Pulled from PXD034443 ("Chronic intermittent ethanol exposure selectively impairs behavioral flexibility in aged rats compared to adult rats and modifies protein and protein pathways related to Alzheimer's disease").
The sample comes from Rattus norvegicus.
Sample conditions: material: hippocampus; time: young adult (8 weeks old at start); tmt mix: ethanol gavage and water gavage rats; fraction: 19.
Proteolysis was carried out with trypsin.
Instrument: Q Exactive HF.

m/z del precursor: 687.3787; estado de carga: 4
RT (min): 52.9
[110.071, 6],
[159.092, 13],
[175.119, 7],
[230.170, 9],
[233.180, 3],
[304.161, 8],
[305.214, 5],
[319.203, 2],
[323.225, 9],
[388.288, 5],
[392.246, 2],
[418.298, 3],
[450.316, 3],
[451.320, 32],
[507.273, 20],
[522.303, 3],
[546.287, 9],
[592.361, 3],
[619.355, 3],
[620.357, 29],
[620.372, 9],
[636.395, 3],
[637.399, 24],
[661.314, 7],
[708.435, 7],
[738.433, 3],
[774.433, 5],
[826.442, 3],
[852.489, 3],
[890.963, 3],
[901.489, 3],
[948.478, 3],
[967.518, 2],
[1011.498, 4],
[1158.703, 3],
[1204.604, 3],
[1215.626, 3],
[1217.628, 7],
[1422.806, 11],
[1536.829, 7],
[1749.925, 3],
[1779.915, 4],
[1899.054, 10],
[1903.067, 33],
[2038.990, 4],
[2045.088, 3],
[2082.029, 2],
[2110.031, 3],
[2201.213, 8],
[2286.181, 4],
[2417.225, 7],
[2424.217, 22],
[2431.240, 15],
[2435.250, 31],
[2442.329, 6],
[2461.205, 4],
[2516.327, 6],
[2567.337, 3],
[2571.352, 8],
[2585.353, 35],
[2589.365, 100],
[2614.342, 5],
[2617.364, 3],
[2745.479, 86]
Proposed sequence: [+304.2071]-LK[+304.2071]ETAEEEK[+304.2071]DDLEER, probability 0.90
Calculated monoisotopic mass: 2745.4854 Da
Precursor error: +0.1 ppm
Matched intensity: 7%
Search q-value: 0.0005
Protein: Golgin B1 (Golgb1, G3V6A8)
Residues: 1888-1902
Organism: Rattus norvegicus
Precursor neutral mass: 2745.486 Da
Fragment ions:
[110.071, 6] (none),
[159.092, 13] (none),
[175.119, 7] (y1),
[230.170, 9] (none),
[233.180, 3] (none),
[304.161, 8] (y2),
[305.214, 5] (cleaved tag),
[319.203, 2] (none),
[323.225, 9] (none),
[388.288, 5] (none),
[392.246, 2] (none),
[418.298, 3] (b1),
[450.316, 3] (none),
[451.320, 32] (none),
[507.273, 20] (none),
[522.303, 3] (none),
[546.287, 9] (y4),
[592.361, 3] (none),
[619.355, 3] (none),
[620.357, 29] (none),
[620.372, 9] (none),
[636.395, 3] (none),
[637.399, 24] (none),
[661.314, 7] (y5),
[708.435, 7] (none),
[738.433, 3] (none),
[774.433, 5] (none),
[826.442, 3] (none),
[852.489, 3] (none),
[890.963, 3] (none),
[901.489, 3] (none),
[948.478, 3] (none),
[967.518, 2] (none),
[1011.498, 4] (none),
[1158.703, 3] (none),
[1204.604, 3] (none),
[1215.626, 3] (none),
[1217.628, 7] (none),
[1422.806, 11] (none),
[1536.829, 7] (none),
[1749.925, 3] (none),
[1779.915, 4] (none),
[1899.054, 10] (none),
[1903.067, 33] (none),
[2038.990, 4] (none),
[2045.088, 3] (none),
[2082.029, 2] (none),
[2110.031, 3] (none),
[2201.213, 8] (b11),
[2286.181, 4] (none),
[2417.225, 7] (none),
[2424.217, 22] (none),
[2431.240, 15] (none),
[2435.250, 31] (none),
[2442.329, 6] (none),
[2461.205, 4] (none),
[2516.327, 6] (none),
[2567.337, 3] (none),
[2571.352, 8] (none),
[2585.353, 35] (none),
[2589.365, 100] (none),
[2614.342, 5] (none),
[2617.364, 3] (none),
[2745.479, 86] (none)